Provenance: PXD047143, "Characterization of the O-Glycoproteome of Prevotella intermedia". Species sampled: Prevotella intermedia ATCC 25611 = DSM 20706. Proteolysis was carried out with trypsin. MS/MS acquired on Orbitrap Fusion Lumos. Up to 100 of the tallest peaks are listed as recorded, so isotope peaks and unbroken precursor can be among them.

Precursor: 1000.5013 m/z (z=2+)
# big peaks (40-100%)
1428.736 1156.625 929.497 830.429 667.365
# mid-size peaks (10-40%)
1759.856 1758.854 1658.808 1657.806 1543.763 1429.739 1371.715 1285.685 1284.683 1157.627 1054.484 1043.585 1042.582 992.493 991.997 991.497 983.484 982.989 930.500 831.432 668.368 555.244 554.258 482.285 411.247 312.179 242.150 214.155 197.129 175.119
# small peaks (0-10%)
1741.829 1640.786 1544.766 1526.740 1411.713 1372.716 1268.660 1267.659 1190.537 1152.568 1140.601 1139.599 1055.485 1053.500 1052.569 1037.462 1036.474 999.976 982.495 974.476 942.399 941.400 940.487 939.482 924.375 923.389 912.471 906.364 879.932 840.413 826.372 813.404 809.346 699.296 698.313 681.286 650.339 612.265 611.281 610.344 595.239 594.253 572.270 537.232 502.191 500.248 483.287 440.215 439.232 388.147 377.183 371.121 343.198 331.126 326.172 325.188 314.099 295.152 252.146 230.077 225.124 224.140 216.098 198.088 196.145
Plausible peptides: {"QLTNDGSQNIVYGQAVHR": "very strong"}
Mods: none
Monoisotopic mass: 1998.9872 Da
Error: +0.4 ppm
Matched intensity: 88%
Cleavages seen: 16 of 17
From protein: S9 family peptidase (CTM59_08035, A0A2M8TJH4)
Position in protein: 175-192
Species: Prevotella intermedia
Peak annotations:
175.119	y1
198.088	TN-18 internal
214.155	a2
216.098	TN internal
224.140	b2-18
225.124	b2-17
230.077	ND internal
242.150	b2
295.152	y2-17
312.179	y2
325.188	b3-18
326.172	b3-17
331.126	TND internal
343.198	b3
388.147	TNDG internal
411.247	y3
439.232	b4-18
440.215	b4-17
482.285	y4
483.287	y4 isotope
554.258	b5-18
555.244	b5-17
572.270	b5
610.344	y5
611.281	b6-18
612.265	b6-17
650.339	y6-17
667.365	y6
668.368	y6 isotope
698.313	b7-18
699.296	b7-17
813.404	y7-17
826.372	b8-18
830.429	y7
831.432	y7 isotope
879.932	y16^2
912.471	y8-17
929.497	y8
930.500	y8 isotope
941.400	b9-17
942.399	b9-17 isotope
991.497	p-18^2
991.997	p-17^2
992.493	p-17^2 isotope
1042.582	y9
1043.585	y9 isotope
1053.500	b10-18
1054.484	b10-17
1055.485	b10-17 isotope
1139.599	y10-17
1140.601	y10-17 isotope
1152.568	b11-18
1156.625	y10
1157.627	y10 isotope
1267.659	y11-17
1268.660	y11-17 isotope
1284.683	y11
1285.685	y11 isotope
1371.715	y12
1372.716	y12 isotope
1411.713	y13-17
1428.736	y13
1429.739	y13 isotope
1526.740	y14-17
1543.763	y14
1544.766	y14 isotope
1640.786	y15-17
1657.806	y15
1658.808	y15 isotope
1741.829	y16-17
1758.854	y16
1759.856	y16 isotope